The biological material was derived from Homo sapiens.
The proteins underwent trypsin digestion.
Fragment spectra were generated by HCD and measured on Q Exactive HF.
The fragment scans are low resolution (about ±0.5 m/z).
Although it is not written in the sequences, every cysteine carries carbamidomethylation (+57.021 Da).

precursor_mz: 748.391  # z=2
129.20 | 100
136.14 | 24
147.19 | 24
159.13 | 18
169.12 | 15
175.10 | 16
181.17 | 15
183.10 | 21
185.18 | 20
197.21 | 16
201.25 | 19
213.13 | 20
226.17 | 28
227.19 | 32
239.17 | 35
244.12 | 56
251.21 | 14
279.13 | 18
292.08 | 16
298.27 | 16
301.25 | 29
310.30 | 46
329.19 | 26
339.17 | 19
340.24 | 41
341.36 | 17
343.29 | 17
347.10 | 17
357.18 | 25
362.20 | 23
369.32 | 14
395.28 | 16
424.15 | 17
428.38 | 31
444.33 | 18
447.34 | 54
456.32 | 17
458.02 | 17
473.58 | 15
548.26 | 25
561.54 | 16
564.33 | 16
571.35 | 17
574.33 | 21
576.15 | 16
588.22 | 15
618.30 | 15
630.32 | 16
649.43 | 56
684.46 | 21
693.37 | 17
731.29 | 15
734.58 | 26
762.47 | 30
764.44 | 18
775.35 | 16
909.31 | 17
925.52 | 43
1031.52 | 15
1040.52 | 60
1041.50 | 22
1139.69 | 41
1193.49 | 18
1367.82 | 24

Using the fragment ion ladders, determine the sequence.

Neutral precursor mass: 1494.767 Da, from m/z 748.391 at charge 2+.

From a start of water plus a proton (19.018), the y ions read from the C-terminal end:
y1 147.19: +128.17 = K/Q
y2 310.30: +163.11 = Y
y3 447.34: +137.04 = H
y4 548.26: +100.92 = T
y5 649.43: +101.17 = T
y6 762.47: +113.04 = L/I
y7 925.52: +163.05 = Y
y8 1040.52: +115.00 = D
y9 1139.69: +99.17 = V
y11 1367.82: +228.13 = a mass that would fit D + L/I, or E + V, or M + P, or N + N
The gap from the last y ion to the whole peptide (MH+) is 127.95, which corresponds to K/Q

The b series is read from the N-terminus and starts from a proton (1.007):
b2 244.12: +243.11 = a mass that would fit D + K/Q, or E + N, or G + W, or R + S
b3 357.18: +113.06 = L/I
b4 456.32: +99.14 = V
b5 571.35: +115.03 = D
b6 734.58: +163.23 = Y

From b 244.12, y 1367.82 and the neutral mass: 115.16 = D

The match is KDLVDYITTHYK (calculated mass 1494.772 Da). Caveat: nothing in these steps tells L from I or K from Q.

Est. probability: 0.99
Fragment matches:
  129.20 y1-H2O
  1040.52 y8
  244.12 b2
  649.43 y5
  447.34 y3
  310.30 y2
  925.52 y7
  1139.69 y9
  340.24 b3-NH3
  227.19 b2-NH3
  428.38 a4
  762.47 y6
  226.17 b2-H2O
  734.58 b6
  357.18 b3
  548.26 y4
  1367.82 y11
  136.14 imm Y
  147.19 y1
  1041.50 y8+i
  684.46 y11^2
  571.35 b5
  456.32 b4
  1031.52 b9-H2O